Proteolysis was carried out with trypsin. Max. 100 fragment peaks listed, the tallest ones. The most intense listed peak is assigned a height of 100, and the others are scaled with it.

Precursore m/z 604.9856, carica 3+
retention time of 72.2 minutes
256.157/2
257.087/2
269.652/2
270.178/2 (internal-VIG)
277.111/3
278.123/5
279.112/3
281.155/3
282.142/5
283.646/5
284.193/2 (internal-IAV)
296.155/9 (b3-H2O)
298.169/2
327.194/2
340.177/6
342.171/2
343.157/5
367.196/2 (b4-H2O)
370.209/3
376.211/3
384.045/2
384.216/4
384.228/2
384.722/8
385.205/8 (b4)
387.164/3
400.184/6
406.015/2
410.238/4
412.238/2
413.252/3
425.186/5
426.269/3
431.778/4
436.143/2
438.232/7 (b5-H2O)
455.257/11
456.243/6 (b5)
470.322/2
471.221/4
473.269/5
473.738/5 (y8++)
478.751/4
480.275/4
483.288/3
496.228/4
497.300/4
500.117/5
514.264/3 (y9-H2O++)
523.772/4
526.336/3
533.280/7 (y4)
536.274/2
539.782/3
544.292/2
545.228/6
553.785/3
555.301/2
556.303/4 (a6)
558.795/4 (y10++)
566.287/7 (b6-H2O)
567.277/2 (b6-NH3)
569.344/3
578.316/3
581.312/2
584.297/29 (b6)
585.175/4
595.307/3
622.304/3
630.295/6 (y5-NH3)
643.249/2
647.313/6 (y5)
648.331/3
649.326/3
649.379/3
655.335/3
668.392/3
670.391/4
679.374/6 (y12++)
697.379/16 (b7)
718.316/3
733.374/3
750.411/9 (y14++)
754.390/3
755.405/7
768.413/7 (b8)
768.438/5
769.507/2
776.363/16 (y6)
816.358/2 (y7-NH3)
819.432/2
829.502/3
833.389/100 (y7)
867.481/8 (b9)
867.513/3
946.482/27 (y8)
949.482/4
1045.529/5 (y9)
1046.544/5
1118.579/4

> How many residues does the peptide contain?
The peptide has 17 residues.

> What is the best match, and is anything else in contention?
EALAAQIAVIGENMNIR (high, 99%)

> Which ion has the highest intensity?
mz=833.389; ion=y7; description=the last 7 residues (GENMNIR), charge 1+

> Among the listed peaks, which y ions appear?
y4, y5, y6, y7, y8, y9, y10, y12 and y14.

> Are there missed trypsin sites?
The peptide contains none.